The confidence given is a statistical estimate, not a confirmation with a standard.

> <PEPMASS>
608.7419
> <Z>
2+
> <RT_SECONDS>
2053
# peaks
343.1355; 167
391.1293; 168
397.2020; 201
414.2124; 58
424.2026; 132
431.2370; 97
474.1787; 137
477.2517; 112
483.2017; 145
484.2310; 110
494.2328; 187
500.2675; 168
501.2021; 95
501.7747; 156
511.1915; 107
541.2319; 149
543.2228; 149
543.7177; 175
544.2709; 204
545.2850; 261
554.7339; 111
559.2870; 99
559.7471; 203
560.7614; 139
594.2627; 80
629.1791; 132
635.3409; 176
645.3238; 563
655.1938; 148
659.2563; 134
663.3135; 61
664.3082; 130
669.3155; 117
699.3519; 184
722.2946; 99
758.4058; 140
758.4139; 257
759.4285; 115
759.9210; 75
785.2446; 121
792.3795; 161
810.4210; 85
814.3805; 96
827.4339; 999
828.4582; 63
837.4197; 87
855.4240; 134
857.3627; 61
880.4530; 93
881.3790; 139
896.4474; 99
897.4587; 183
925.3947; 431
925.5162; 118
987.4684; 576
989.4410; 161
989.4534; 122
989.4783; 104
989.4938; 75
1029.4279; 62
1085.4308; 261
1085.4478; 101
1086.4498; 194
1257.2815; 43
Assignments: 397.2020 -> y3 +YSK, 544.2709 -> y4 +F, 645.3238 -> y5 +T, 758.4058 -> y6 +L, 925.3947 -> y7 +S[Phospho], 1085.4308 -> y8 +C[Carbamidomethyl], 543.2228 -> y8(2+), 827.4339 -> y7-98, 414.2124 -> y7-98(2+), 987.4684 -> y8-98, 494.2328 -> y8-98(2+), 474.1787 -> b4-98, 655.1938 -> b5-18, 722.2946 -> b6-98, 559.7471 -> parent-98(2+)
Match: MC[Carbamidomethyl]S[Phospho]LTFYSK
Match probability: 0.99
Molecular formula: C50H78N11O18PS2; Calculated monoisotopic mass: 1215.4705 Da; Error: -1.1 ppm; Share of listed intensity explained: 41%; Cleavages seen: 6 of 8; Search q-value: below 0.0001; From protein: Zinc finger protein 384 (ZNF384, Q8TF68); Position in protein: 232-240; Taxon: Homo sapiens

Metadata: Source species: Homo sapiens. Experimental condition: strain: HEK293T; material: cell lysate; extract: TiO2 phosphopeptide enrichment. The protease used was trypsin.